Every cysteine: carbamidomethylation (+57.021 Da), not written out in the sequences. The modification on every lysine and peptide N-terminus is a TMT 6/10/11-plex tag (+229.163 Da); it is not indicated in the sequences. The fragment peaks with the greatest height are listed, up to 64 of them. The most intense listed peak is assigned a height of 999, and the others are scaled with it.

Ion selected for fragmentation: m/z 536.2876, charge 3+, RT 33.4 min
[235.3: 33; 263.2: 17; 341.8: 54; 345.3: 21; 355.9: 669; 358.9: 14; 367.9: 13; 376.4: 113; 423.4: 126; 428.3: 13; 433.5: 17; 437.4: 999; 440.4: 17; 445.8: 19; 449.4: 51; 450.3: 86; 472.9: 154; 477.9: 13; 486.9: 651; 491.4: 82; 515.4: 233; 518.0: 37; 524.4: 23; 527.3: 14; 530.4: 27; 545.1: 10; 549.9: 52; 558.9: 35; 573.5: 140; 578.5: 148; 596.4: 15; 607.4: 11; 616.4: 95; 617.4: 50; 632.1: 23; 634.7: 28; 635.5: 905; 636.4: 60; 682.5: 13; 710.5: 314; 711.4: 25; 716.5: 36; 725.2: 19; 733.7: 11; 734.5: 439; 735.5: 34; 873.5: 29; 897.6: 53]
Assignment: DVEHYVGSDK, almost certain, 99%
Formula: C65[13C]8H113N15[15N]2O23
Theoretical neutral mass: 1605.8404 Da
Precursor error: +0.3 ppm
Explained intensity: 87%
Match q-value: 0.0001
From protein: Histone lysine demethylase PHF8 (PHF8, Q9UPP1)
Neutral mass: 1605.841 Da
Assignments:
b1 345.3
b4^2 355.9
y1 376.4
b5^2 437.4
y6^2 449.4
b6^2 486.9
y2 491.4
b7^2 515.4
y7^2 518.0
precursor-18^3 530.4
b8-18^2 549.9
b8^2 558.9
b3 573.5
y3 578.5
b9^2 616.4
y9^2 632.1
y4 635.5
y4 iso1 636.4
b4 710.5
b4 iso1 711.4
y5-18 716.5
y5 734.5
y5 iso1 735.5
b5 873.5
y6 897.6

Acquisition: The biological material was derived from Homo sapiens. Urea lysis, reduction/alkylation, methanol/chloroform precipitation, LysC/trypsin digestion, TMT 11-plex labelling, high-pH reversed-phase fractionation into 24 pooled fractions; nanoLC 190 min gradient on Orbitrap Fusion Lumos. Sample conditions: run type: fraction series; strain: Jurkat; material: cells; health: T-cell acute lymphoblastic leukemia cell line; time: 4 hours; tmt channels: vehicle (DMSO) x3, ALV1 1 µM, ALV2 1 µM; fraction: 12. The digesting enzyme was trypsin. Spectra from Orbitrap Fusion Lumos, fragmentation method CID. Fragment m/z values are accurate only to about 0.5.